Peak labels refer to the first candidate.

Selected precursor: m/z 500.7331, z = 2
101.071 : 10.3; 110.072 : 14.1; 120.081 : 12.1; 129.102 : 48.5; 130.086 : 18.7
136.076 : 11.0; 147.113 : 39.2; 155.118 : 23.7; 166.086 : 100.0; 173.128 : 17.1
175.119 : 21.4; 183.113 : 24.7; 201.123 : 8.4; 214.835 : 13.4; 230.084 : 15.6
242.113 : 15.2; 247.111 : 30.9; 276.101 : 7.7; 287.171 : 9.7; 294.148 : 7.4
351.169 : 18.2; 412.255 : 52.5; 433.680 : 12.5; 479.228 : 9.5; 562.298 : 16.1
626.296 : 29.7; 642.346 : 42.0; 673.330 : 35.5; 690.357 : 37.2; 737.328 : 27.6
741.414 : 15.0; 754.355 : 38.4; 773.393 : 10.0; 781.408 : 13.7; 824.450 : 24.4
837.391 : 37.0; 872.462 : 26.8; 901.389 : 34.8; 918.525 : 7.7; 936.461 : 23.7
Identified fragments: 101.071 [Q immonium], 120.081 [F immonium], 129.102 [y1-H2O], 130.086 [y1-NH3], 147.113 [y1], 183.113 [b2-CH4SO], 247.111 [b2], 287.171 [y3-CH4SO], 294.148 [y2], 351.169 [y3], 479.228 [y4], 562.298 [y5-CH4SO], 626.296 [y5], 690.357 [y6-CH4SO], 737.328 [y6-NH3], 754.355 [y6], 837.391 [y7-CH4SO], 901.389 [y7]
Call: VM(ox)QFQGM(ox)K 0.99
Modified residues: oxidation on M2 and oxidation on M7 | Calculated mass: 999.4518 Da | Matched intensity: 47% | Bonds covered: 7 of 7 | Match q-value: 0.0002 | Protein match: Legumain (LGMN, Q99538) | Residues: 280-287 | Neutral mass: 999.452 Da | Residues whose order the peaks leave open: none

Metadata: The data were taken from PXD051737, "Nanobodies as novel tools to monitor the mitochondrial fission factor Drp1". Material from Homo sapiens was analysed. The sample: strain: U2OS; material: cell lysate pull-down (bound fraction); extract: nanotrap immunoprecipitation. enzyme=trypsin. MS instrument: Q Exactive HF. Note that fragments of known charge are reported as if singly charged.